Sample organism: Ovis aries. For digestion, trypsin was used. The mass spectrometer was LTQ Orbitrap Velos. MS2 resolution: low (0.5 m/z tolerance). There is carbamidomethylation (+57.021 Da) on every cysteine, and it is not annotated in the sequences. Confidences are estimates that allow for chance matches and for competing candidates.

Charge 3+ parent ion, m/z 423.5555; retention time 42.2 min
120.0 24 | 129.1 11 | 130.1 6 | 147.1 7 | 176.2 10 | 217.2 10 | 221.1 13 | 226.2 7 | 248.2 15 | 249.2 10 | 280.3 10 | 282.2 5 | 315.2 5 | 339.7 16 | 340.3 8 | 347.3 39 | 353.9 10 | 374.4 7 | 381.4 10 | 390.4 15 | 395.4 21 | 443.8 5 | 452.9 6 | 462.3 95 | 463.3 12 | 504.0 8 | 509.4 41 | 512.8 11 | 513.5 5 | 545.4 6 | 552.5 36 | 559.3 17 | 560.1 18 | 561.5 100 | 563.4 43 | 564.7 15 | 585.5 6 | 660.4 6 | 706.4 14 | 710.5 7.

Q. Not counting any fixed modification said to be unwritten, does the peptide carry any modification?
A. Negative.

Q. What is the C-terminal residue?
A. K, lysine.

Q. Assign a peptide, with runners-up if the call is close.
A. FPKADFTDVTK (high, 99%)

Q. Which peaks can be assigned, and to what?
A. 129.1 [y1-H2O], 147.1 [y1], 217.2 [a2], 248.2 [y2], 280.3 [b5²⁺], 282.2 [y5²⁺], 347.3 [y3], 353.9 [b6²⁺], 395.4 [b7-H2O²⁺], 452.9 [b8-H2O²⁺], 462.3 [y4], 463.3 [y4+i], 504.0 [y9-H2O²⁺], 512.8 [y9²⁺], 545.4 [y5-H2O], 559.3 [b5], 561.5 [y10²⁺], 563.4 [y5], 706.4 [b6], 710.5 [y6]

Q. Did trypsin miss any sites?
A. 1; cleavage was missed after K3.